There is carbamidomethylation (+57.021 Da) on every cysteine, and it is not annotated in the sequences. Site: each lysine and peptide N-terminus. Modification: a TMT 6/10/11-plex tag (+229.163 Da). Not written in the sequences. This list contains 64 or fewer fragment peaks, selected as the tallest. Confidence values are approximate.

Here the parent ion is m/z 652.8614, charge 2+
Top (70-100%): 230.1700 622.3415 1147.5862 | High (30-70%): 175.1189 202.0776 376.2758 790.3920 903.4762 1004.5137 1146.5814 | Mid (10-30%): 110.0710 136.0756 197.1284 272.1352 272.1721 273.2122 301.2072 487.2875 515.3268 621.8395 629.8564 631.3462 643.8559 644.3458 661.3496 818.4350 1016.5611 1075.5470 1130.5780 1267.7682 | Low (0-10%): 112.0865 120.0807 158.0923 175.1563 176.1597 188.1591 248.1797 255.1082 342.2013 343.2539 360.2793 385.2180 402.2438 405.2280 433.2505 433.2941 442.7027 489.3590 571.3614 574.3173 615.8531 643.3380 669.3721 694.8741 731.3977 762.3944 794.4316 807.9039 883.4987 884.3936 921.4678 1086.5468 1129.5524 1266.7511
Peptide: AWSSEILNR
Assignment confidence: 99%
Mods: only the fixed ones
Chemical formula: C55[13C]4H94N15[15N]O17
Calculated mass: 1303.7087 Da
Precursor mass error: -0.4 ppm
Matched intensity: 44%
Source protein: TonB-dependent receptor (EU348_17185, A0A411DR24)
Residues: 865-873
Residues whose order the peaks leave open: none
Peak assignments:
* 175.1189 = y1
* 402.2438 = y3
* 515.3268 = y4
* 731.3977 = y6
* 818.4350 = y7
* 1004.5137 = y8
* 301.2072 = b1
* 487.2875 = b2
* 574.3173 = b3
* 661.3496 = b4
* 790.3920 = b5
* 903.4762 = b6
* 1016.5611 = b7
* 158.0923 = y1-NH3
* 272.1352 = y2-NH3
* 385.2180 = y3-NH3
* 643.3380 = b4-H2O
* 273.2122 = a1
* 762.3944 = a5
* 643.8559 = prec-H2O(2+)
* 644.3458 = prec-NH3(2+)
* 112.0865 = imm(R-NH3)
* 230.1700 = cleaved tag

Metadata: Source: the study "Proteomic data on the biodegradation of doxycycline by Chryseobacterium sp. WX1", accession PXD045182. The sample originates from Chryseobacterium sp. P567. Experimental condition: strain: WX1; material: cells; time: 24 h; medium: doxycycline degradation medium. Peptides were generated by digestion with trypsin. How were the spectra acquired? On Orbitrap Exploris 480, using HCD.